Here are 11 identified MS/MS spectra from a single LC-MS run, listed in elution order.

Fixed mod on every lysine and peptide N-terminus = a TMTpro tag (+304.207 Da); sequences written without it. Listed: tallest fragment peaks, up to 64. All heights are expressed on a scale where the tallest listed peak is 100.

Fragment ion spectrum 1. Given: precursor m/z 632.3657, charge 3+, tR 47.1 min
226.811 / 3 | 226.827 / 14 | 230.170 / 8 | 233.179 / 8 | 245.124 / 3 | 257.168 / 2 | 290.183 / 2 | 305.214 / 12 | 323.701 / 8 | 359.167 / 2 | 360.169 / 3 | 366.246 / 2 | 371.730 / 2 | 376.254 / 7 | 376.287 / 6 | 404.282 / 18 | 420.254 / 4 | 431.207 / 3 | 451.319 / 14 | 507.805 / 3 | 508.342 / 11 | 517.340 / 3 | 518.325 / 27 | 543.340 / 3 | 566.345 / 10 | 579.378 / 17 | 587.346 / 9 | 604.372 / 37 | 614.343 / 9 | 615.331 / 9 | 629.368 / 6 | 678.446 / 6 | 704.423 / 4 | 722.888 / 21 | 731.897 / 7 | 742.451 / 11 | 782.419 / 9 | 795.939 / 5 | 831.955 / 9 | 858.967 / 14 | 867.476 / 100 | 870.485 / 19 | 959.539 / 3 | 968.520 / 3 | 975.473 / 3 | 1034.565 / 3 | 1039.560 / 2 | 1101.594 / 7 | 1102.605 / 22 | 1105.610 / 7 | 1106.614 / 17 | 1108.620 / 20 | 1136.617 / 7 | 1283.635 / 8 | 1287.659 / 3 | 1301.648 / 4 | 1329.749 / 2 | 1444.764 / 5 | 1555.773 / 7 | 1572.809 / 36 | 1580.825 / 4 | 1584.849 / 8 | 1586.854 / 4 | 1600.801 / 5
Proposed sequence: AGGRLPASVSEDK (very strong)
Mods: only the fixed ones
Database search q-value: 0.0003
Protein: Type II secretion system protein GspG C-terminal domain-containing protein (Bd0224, Q6MR74)
Position in protein: 95-107
Precursor neutral mass: 1894.075 Da
Annotated peaks:
tag ion 305.21
b4^2+ 323.70
b5-17^2+ 371.73
b1 376.25
b6-17^2+ 420.25
y1 451.32
b8^2+ 507.81
y2 566.35
b4-17 629.37
b12^2+ 722.89
b5-17 742.45
y4 782.42
y6 968.52
y7 1039.56
y8 1136.62
b11 1329.75
b12 1444.76

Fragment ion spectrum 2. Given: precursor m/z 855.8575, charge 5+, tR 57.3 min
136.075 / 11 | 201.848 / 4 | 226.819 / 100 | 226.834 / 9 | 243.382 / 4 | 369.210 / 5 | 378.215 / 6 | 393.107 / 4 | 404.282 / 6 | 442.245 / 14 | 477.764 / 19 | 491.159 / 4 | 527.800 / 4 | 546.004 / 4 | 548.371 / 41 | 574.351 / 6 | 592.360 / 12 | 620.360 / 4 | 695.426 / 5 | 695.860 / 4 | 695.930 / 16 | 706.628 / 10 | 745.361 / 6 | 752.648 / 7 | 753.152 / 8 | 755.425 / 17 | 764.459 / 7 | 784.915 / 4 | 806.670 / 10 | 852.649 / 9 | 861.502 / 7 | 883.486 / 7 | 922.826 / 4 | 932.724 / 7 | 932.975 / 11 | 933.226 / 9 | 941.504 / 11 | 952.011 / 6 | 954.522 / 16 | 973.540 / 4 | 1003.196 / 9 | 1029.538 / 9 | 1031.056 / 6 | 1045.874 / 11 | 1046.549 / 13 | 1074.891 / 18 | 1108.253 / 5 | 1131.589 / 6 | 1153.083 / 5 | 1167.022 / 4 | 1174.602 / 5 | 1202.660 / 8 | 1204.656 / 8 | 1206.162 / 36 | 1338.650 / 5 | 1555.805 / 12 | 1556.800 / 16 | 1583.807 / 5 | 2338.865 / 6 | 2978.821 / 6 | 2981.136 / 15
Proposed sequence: VSTYQAVSGAGQGGHDELIEQTTNHPKPTDPK (strong)
Mods: only the fixed ones
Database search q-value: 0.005
Protein: Aspartate-semialdehyde dehydrogenase (asd, Q6MQI2)
Position in protein: 146-177
Precursor neutral mass: 4274.251 Da
Annotated peaks:
Imm-Y 136.08
b1 404.28
y2 548.37
b3-18 574.35
b3 592.36
y7^2+ 695.93
b4 755.43
y5 861.50
b5 883.49
y20^3+ 941.50
b6 954.52
y22^3+ 1003.20
y24^3+ 1045.87
y25^3+ 1074.89
y27^3+ 1131.59

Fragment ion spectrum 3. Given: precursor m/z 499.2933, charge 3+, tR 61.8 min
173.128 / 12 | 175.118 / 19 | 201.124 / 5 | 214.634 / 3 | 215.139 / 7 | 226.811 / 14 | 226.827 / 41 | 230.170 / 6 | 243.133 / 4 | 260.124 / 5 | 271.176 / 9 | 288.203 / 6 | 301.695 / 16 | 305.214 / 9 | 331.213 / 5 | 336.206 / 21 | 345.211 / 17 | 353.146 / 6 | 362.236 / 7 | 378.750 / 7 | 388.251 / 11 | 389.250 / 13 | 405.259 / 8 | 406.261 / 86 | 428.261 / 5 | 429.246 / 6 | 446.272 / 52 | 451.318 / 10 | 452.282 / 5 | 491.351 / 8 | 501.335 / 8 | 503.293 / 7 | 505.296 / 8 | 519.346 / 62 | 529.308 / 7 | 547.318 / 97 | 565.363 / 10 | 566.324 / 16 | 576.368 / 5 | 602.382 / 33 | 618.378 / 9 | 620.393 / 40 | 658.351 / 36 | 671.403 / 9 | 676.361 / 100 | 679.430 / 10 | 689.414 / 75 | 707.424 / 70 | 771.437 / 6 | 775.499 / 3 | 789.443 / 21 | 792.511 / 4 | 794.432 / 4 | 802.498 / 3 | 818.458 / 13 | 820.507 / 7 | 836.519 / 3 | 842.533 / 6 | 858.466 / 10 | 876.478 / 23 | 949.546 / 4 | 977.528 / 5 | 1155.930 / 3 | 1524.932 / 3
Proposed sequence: TITSLETGTIR (very strong)
Mods: only the fixed ones
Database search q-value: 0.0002
Protein: 4-hydroxy-tetrahydrodipicolinate synthase (dapA, Q6MRM9)
Position in protein: 140-150
Precursor neutral mass: 1494.858 Da
Annotated peaks:
SL-28 internal 173.13
y1 175.12
SL internal 201.12
y4-18^2+ 214.63
IT internal 215.14
LE internal 243.13
TGT internal 260.12
y2-17 271.18
y2 288.20
tag ion 305.21
y3 389.25
b1 406.26
y4-18 428.26
y4-17 429.25
y4 446.27
a2 491.35
b2-18 501.34
b2 519.35
y5-18 529.31
y5 547.32
b3-18 602.38
b3 620.39
y6-18 658.35
y6 676.36
a4 679.43
b4-18 689.41
b4 707.42
y7-18 771.44
y7 789.44
a5 792.51
b5-18 802.50
b5 820.51
y8-18 858.47
y8 876.48
b6 949.55
y9 977.53

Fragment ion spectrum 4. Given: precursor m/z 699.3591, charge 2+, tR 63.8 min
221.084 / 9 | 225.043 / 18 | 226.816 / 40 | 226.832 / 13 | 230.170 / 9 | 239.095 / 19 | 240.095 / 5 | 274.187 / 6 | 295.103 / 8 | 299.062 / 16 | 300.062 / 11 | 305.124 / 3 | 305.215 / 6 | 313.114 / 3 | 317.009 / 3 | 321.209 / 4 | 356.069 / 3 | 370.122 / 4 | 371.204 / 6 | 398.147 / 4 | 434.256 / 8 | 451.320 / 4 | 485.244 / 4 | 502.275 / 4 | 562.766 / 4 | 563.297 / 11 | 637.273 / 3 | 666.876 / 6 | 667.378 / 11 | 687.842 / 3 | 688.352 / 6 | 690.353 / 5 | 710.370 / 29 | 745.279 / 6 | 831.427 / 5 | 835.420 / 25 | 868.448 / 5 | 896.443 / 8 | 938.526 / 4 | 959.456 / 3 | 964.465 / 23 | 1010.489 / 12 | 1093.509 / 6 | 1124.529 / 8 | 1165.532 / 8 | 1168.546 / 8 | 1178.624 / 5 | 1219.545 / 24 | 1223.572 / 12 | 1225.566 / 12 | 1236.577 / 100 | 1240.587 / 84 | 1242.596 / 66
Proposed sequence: EEFWNNVR (very strong)
Mods: only the fixed ones
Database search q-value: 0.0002
Protein: succinate dehydrogenase (sdhA, Q6MRQ0)
Position in protein: 536-543
Precursor neutral mass: 1396.704 Da
Annotated peaks:
y2 274.19
tag ion 305.22
y3-17 371.20
b1 434.26
y4-17 485.24
y4 502.28
b2 563.30
y5 688.35
prec-18^2+ 690.35
b3 710.37
y6 835.42
a4 868.45
b4 896.44
y7 964.47
b5 1010.49
b6 1124.53

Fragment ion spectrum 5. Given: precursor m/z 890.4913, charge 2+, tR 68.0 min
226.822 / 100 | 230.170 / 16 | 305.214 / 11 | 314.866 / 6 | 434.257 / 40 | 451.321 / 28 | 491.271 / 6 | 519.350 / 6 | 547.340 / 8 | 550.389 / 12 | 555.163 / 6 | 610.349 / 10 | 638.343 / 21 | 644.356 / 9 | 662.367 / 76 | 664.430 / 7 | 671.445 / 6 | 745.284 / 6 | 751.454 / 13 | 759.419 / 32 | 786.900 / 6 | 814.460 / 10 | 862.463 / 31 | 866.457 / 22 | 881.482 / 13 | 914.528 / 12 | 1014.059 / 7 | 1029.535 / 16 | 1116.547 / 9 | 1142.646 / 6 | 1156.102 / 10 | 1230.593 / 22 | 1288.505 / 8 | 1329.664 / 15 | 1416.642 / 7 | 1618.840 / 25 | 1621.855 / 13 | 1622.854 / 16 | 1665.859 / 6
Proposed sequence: EGFIDYSNVK (very strong)
Mods: only the fixed ones
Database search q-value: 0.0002
Protein: Large ribosomal subunit protein uL24 (rplX, Q6MPB7)
Position in protein: 56-65
Precursor neutral mass: 1778.968 Da
Annotated peaks:
tag ion 305.21
b1 434.26
y1 451.32
b2 491.27
y2 550.39
a3 610.35
b3 638.34
y3 664.43
y4 751.45
b5 866.46
prec-18^2+ 881.48
y5 914.53
b6 1029.54
b7 1116.55
y7 1142.65
b8 1230.59
b9 1329.66

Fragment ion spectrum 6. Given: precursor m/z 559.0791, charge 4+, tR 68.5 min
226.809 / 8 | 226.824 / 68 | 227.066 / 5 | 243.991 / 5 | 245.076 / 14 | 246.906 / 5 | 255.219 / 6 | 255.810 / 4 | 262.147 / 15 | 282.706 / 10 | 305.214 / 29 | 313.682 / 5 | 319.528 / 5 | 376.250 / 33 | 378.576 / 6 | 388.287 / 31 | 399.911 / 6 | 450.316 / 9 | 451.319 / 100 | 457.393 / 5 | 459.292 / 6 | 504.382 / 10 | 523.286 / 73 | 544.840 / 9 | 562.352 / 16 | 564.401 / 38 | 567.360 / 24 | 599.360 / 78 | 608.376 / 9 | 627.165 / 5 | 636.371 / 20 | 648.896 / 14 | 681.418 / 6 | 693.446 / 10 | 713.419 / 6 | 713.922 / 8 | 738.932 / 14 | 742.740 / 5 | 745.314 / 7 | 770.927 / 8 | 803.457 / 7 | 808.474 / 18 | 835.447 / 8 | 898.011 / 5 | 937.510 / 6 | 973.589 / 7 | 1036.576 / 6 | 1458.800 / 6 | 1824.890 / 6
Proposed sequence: AM[Oxidation]IEKVEDELK (very strong)
Mods: oxidation on M2
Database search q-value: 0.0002
Protein: Uncharacterized protein (Bd2697, Q6MJS2)
Position in protein: 251-261
Precursor neutral mass: 2232.287 Da
Annotated peaks:
ED-18 internal 227.07
ED internal 245.08
y2^2+ 282.71
tag ion 305.21
b1 376.25
y1 451.32
b2 523.29
EK internal 562.35
y2 564.40
b5^2+ 599.36
a3 608.38
b3 636.37
b6^2+ 648.90
y3 693.45
b7^2+ 713.42
b7^2+ iso1 713.92
b8^2+ 770.93
y4 808.47
b9^2+ 835.45
y5 937.51
y6 1036.58

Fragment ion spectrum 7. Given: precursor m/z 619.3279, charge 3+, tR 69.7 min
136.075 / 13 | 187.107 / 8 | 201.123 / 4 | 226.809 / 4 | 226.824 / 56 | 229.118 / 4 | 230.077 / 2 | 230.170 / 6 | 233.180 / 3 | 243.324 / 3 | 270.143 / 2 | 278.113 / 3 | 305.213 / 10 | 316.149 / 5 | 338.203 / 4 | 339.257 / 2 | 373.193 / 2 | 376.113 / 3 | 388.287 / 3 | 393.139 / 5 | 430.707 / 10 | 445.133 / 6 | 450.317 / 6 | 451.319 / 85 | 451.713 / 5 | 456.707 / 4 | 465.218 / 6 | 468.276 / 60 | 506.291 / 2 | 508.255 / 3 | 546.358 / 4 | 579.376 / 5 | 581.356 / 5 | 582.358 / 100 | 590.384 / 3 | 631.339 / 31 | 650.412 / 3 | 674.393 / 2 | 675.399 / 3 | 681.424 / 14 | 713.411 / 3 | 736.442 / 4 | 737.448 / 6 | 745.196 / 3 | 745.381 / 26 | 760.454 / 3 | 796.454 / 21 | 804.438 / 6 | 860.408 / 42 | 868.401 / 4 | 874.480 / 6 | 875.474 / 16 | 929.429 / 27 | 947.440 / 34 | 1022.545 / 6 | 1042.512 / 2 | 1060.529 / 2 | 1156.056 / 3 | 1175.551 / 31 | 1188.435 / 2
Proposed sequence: YYNDSLDVMK (very strong)
Mods: only the fixed ones
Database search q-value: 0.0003
Protein: Hypthetical protein (Bd2100, Q6MLB4)
Position in protein: 418-427
Precursor neutral mass: 1854.962 Da
Annotated peaks:
Imm-Y 136.08
SL internal 201.12
LD internal 229.12
ND internal 230.08
YN internal 278.11
tag ion 305.21
DSL internal 316.15
YND internal 393.14
y1 451.32
b1 468.28
y2 582.36
b2 631.34
y3 681.42
b3 745.38
y4 796.45
b4 860.41
b5-18 929.43
b5 947.44
b6-18 1042.51
b6 1060.53
b7 1175.55
Probable co-eluting peptide: QLEEAFVSAQK, charge 3, m/z 620.02; its peaks: b2 546.36, y2 579.38, y3 650.41, b3 675.40, y4 737.45, b4 804.44, b5 875.47, b6 1022.55

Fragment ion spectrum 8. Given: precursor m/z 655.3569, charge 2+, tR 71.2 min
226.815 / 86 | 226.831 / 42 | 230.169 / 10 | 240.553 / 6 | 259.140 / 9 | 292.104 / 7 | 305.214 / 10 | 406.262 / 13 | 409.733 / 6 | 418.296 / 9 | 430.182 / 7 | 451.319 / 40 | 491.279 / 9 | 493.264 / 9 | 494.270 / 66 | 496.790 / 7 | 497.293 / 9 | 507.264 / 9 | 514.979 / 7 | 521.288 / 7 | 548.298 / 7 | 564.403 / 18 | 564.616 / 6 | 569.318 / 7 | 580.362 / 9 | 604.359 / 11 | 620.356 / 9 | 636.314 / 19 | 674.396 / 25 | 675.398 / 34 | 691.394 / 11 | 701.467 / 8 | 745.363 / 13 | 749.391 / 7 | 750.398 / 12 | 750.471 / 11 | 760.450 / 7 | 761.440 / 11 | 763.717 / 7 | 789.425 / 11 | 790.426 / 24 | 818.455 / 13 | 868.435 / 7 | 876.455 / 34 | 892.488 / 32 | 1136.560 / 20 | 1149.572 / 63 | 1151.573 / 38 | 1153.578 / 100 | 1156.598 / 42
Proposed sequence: TDDLWSLR (strong)
Mods: only the fixed ones
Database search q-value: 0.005
Protein: DNA mismatch repair protein MutL (mutL, Q6MMR0)
Position in protein: 87-94
Precursor neutral mass: 1308.699 Da
Annotated peaks:
tag ion 305.21
b1 406.26
b2 521.29
b3 636.31
y5 674.40
b4 749.39
y6 789.43

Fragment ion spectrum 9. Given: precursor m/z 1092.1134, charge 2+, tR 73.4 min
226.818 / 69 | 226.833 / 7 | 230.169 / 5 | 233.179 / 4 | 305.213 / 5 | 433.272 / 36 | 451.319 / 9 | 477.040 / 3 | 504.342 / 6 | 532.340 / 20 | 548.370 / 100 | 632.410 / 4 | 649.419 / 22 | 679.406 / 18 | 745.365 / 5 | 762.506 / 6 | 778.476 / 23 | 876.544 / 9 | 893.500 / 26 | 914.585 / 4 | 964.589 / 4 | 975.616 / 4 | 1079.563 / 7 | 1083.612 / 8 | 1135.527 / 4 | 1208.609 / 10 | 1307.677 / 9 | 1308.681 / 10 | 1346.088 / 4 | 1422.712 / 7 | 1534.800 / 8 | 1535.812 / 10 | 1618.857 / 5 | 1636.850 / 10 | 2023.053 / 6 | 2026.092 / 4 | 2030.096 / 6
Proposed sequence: QVFVDGEEVNLTPK (very strong)
Mods: only the fixed ones
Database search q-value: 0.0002
Protein: Two-component response regulator (Bd0233, Q6MR66)
Position in protein: 170-183
Precursor neutral mass: 2182.212 Da
Annotated peaks:
tag ion 305.21
b1 433.27
y1 451.32
a2 504.34
b2 532.34
y2 548.37
y3 649.42
b3 679.41
y4 762.51
b4 778.48
y5 876.54
b5 893.50
y6 975.62
b7 1079.56
b8 1208.61
b9 1307.68
b9 iso1 1308.68
b11 1534.80
b11 iso1 1535.81

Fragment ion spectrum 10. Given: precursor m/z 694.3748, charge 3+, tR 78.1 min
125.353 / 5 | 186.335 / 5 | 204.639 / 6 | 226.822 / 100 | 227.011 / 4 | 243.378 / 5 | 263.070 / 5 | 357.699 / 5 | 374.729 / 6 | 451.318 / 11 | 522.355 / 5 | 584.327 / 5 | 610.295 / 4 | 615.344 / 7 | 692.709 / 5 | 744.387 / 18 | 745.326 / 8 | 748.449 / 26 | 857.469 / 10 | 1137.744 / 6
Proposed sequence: FYEIM[Oxidation]DTIPEAK (very strong)
Mods: oxidation on M5
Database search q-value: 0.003
Protein: Putative globin (Bd2638, Q6MJX8)
Position in protein: 24-35
Precursor neutral mass: 2080.103 Da
Annotated peaks:
y4^2+ 374.73
y1 451.32
y2 522.36
b2 615.34
b3 744.39
y4 748.45
b4 857.47

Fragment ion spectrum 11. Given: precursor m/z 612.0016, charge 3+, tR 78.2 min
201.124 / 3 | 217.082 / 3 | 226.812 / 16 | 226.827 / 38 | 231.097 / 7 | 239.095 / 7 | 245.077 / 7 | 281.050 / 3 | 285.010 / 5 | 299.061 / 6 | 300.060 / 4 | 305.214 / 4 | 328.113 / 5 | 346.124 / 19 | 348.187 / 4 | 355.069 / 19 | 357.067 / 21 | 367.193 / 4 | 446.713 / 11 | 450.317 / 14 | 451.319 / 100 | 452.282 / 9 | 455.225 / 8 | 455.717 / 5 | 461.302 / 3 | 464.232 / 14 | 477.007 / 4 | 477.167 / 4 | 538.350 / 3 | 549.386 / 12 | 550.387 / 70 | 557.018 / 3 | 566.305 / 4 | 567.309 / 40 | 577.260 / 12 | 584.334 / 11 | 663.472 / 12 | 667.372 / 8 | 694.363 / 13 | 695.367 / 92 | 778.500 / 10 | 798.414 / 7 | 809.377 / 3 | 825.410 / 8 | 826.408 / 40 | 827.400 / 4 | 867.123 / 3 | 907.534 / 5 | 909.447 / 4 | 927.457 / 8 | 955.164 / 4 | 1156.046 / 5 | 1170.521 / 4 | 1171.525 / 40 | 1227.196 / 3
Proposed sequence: FDQMTEDLVK (very strong)
Mods: only the fixed ones
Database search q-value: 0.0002
Protein: Chaperone protein DnaK (dnaK, Q6MNF8)
Position in protein: 297-306
Precursor neutral mass: 1832.983 Da
Annotated peaks:
ED-28 internal 217.08
TE internal 231.10
ED internal 245.08
tag ion 305.21
TED-18 internal 328.11
TED internal 346.12
y1 451.32
b1 452.28
MTED internal 477.17
y2 550.39
b2 567.31
y3 663.47
a3 667.37
b3 695.37
y4 778.50
a4 798.41
b4-17 809.38
b4 826.41
y5 907.53
b5-18 909.45
b5 927.46
b7 1171.53

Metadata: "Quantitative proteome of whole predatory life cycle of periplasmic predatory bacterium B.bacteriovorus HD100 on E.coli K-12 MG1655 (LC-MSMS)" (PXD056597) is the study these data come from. Sample from Bdellovibrio bacteriovorus HD100. Sample conditions: strain: HD100 and K-12 MG1655; material: cell pellet; genotype: wild type; medium: Ca/HEPES buffer. The proteins underwent trypsin digestion. For these measurements the instrument was Orbitrap Fusion Lumos.